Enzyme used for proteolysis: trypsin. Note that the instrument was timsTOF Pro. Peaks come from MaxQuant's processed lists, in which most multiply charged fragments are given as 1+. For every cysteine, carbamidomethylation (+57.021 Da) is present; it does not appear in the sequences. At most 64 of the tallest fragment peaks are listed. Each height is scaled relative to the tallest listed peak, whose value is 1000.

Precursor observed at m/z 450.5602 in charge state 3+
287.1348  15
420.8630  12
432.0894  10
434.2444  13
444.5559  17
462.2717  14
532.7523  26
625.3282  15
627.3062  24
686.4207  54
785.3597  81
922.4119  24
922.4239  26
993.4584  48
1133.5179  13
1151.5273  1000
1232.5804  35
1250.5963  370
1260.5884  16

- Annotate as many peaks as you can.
  y(3) +K(+72.02)SR 462.2717, y(4) +Y 625.3282, y(5) +C 785.3597, y(6) +H 922.4239, y(7) +A 993.4584, y(8) 2+ +A 532.7523, y(9) +S 1151.5273, y(10) +V 1250.5963, y(9)-H2O 1133.5179, y(10)-H2O 1232.5804, parent-H2O 3+ 444.5559

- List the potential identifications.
  VVSAAHCYK(+72.02)SR
Probability correct: 0.90
Could also be: -

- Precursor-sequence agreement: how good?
  The calculated m/z equals 450.5592; accordingly, the error equals +2.2 ppm.